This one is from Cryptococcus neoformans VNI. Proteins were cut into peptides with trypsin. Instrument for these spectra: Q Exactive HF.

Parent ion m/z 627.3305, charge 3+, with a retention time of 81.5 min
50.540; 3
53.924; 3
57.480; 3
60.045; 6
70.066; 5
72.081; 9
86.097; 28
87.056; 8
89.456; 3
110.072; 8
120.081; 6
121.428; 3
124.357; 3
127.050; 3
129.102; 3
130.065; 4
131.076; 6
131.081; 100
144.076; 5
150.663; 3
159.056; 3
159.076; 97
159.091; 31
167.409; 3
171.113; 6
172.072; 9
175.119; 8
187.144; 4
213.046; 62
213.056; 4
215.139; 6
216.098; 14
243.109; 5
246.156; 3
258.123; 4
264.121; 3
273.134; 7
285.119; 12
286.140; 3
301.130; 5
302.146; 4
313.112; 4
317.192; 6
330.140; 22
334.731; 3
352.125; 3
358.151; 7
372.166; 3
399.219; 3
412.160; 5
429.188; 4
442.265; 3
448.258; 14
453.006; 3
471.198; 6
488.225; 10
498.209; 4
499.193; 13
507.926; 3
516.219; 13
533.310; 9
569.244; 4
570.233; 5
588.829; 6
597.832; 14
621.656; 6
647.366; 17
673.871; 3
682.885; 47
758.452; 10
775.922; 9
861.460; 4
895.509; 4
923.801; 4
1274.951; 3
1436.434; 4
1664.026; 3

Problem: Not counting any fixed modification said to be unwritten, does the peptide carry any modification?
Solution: No modification to report.

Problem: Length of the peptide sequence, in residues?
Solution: Number of residues: 19.

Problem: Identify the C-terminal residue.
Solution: Arginine, i.e. R.

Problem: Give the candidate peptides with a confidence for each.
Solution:
* SAGNWAVEGIHGGTLLAAR (high)

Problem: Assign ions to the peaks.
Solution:
m/z 175.119: y1
m/z 246.156: y2
m/z 317.192: y3
m/z 758.452: y8
m/z 895.509: y9
m/z 448.258: y9++
m/z 533.310: y11++
m/z 597.832: y12++
m/z 647.366: y13++
m/z 682.885: y14++
m/z 775.922: y15++
m/z 861.460: y17++
m/z 159.076: b2
m/z 216.098: b3
m/z 330.140: b4
m/z 516.219: b5
m/z 588.829: y12-H2O++
m/z 313.112: b4-NH3
m/z 498.209: b5-H2O
m/z 499.193: b5-NH3
m/z 569.244: b6-H2O
m/z 570.233: b6-NH3
m/z 60.045: a1
m/z 131.081: a2
m/z 302.146: a4
m/z 488.225: a5
m/z 621.656: p-NH3+++
m/z 144.076: internal GN-CO
m/z 171.113: internal AV
m/z 172.072: internal GN
m/z 187.144: internal TL-CO
m/z 215.139: internal TL
m/z 243.109: internal AGN
m/z 258.123: internal WA
m/z 273.134: internal NW-CO
m/z 286.140: internal VEG
m/z 301.130: internal NW
m/z 358.151: internal GNW
m/z 372.166: internal NWA
m/z 429.188: internal AGNW
m/z 72.081: imm. V
m/z 86.097: imm. L/I
m/z 87.056: imm. N
m/z 110.072: imm. H
m/z 159.091: imm. W